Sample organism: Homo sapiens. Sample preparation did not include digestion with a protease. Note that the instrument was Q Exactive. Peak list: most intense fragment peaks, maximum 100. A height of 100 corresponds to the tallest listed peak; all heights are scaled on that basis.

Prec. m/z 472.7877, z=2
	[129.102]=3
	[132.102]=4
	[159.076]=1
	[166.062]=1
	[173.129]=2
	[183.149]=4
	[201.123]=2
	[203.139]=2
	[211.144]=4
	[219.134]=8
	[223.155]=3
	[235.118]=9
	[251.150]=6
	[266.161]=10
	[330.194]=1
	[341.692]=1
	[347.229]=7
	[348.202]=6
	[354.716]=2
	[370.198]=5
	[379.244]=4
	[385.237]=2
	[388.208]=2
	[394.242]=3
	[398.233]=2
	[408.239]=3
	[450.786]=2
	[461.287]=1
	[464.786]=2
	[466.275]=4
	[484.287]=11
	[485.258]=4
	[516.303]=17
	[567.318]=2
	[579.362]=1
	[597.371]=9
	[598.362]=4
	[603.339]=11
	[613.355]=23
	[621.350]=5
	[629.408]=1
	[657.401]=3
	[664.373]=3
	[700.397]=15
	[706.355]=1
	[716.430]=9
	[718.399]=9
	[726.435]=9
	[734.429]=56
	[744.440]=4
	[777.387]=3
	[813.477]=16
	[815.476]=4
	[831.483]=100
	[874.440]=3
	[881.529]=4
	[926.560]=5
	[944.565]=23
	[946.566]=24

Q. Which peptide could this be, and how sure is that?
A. IPHIHKSL, almost certain

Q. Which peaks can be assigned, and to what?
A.
  132.102 y1
  183.149 a2
  201.123 y2-H2O
  211.144 b2
  219.134 y2
  223.155 int(HI-CO)
  235.118 int(PH)
  251.150 int(HI)
  266.161 int(HK)
  330.194 b3-H2O
  347.229 y3
  348.202 b3
  354.716 b6-H2O(2+)
  379.244 int(IHK)
  388.208 int(HIH)
  398.233 b7-H2O(2+)
  461.287 b4
  466.275 y4-H2O
  484.287 y4
  485.258 int(PHIH)
  516.303 int(HIHK)
  579.362 y5-H2O
  597.371 y5
  613.355 int(PHIHK)
  726.435 b6
  734.429 y6
  813.477 b7
  831.483 y7
  944.565 p

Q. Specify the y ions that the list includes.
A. y1, y2, y3, y4, y5, y6 and y7.

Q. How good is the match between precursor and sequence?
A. +0.5 ppm, based on a calculated m/z of 472.7874.

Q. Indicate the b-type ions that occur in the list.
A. b2, b3, b4, b6 and b7.